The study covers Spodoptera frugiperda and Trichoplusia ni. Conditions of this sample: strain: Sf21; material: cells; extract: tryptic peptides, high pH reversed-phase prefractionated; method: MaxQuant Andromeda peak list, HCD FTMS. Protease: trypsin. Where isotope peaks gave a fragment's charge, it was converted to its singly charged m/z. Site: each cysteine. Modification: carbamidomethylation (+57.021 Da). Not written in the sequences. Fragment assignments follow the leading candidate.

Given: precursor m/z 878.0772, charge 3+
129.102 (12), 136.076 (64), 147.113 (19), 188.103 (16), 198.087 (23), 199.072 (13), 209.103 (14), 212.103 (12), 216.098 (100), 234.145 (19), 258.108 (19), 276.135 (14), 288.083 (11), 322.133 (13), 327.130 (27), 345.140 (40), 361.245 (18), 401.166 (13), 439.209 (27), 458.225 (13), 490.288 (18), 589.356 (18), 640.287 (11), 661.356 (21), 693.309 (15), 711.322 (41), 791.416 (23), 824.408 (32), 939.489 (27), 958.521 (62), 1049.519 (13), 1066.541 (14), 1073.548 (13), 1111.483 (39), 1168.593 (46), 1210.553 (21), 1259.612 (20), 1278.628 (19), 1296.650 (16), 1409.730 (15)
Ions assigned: 129.102 -> y1-H2O+, 136.076 -> immonium Y, 147.113 -> y1+, 209.103 -> b2+, 234.145 -> y2+, 288.083 -> internal GDD, 322.133 -> b3-H2O+, 401.166 -> internal LGDD, 439.209 -> b4+, 640.287 -> b6+, 661.356 -> y6+, 693.309 -> b7-H2O+, 711.322 -> b7+, 824.408 -> b8+, 958.521 -> y9+, 1073.548 -> y10+, 1111.483 -> b11+, 1210.553 -> b12+, 1259.612 -> y12+
Peptide call: HAMVNSALGDDVYGEDPTVNALESK
Posterior probability: 99%
Chemical formula: C111H174N30O42S
Monoisotopic mass: 2631.2123 Da
Matched intensity: 48%
Bonds covered: 13 of 24
From protein: Uncharacterized protein LOC118264006 isoform X1 (LOC118264006, A0A9R0E897)
Precursor neutral mass: 2631.210 Da
Order taken from the database: H1-A2, M3-V4, N5-S6, G9-D11, G14-E15, P17-V19, N20-E23